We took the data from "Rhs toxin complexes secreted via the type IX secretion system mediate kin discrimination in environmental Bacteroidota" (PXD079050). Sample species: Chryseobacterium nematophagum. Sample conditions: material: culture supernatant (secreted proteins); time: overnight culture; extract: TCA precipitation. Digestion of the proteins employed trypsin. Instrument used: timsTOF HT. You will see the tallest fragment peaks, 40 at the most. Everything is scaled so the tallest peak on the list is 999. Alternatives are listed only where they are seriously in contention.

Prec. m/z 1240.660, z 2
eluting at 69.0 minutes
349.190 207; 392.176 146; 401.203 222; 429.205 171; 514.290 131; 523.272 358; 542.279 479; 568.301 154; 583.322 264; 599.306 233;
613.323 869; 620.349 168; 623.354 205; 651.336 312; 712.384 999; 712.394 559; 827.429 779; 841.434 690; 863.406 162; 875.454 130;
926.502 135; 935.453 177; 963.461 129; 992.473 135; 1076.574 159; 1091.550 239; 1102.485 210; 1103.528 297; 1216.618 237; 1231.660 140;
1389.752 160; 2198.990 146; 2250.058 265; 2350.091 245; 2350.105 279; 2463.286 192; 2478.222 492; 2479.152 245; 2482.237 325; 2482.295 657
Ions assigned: y9 = 963.461; y10 +L = 1076.574; y13 +SLI = 1389.752; b5 = 620.349; b8 +DEA = 935.453; b9 +G = 992.473; b10 +V = 1091.550; p-H2O++ = 1231.660
Putative IDs: {"LLYMVDEAGVSLILSEEGLVSSR": "good"}
Elemental formula: C109H182N26O37S | Bond coverage: 6 of 22